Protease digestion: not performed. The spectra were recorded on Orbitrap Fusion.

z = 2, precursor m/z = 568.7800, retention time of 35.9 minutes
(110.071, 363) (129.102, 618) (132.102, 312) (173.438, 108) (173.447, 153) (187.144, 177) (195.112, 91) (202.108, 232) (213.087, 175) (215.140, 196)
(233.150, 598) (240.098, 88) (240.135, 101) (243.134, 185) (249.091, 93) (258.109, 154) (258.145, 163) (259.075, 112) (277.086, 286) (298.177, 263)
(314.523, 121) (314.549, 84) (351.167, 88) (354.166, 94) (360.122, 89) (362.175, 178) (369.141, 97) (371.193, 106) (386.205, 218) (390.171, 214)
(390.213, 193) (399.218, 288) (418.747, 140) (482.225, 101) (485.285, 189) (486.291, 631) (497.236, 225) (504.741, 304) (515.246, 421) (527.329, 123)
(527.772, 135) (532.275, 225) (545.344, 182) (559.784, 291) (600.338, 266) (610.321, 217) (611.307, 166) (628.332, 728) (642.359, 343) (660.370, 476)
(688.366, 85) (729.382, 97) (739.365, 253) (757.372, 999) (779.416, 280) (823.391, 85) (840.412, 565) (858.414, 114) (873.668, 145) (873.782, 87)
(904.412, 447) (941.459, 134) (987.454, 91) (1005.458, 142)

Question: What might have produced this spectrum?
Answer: {"KEQELEM(ox)TI": "confident"}

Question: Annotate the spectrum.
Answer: 132.10 [y1] | 215.14 [y2-18] | 233.15 [y2] | 240.14 [b2-18] | 258.15 [b2] | 362.18 [y3-18] | 371.19 [internal-QEL] | 386.21 [b3] | 390.17 [internal-LEM(ox)] | 497.24 [b4-18] | 515.25 [b4] | 600.34 [a5] | 610.32 [b5-18] | 611.31 [b5-17] | 628.33 [b5] | 729.38 [a6] | 739.37 [b6-18] | 757.37 [b6] | 840.41 [b7-64] | 904.41 [b7] | 941.46 [b8-64] | 987.45 [b8-18] | 1005.46 [b8]

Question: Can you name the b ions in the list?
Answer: b2, b3, b4, b5, b6, b7 and b8.

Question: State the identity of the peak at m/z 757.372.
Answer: The signal at m/z 757.372 corresponds to b6, namely the first 6 residues (KEQELE), charge 1+.

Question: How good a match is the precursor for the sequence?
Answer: Theoretical m/z = 568.7788, thus error = +2.1 ppm.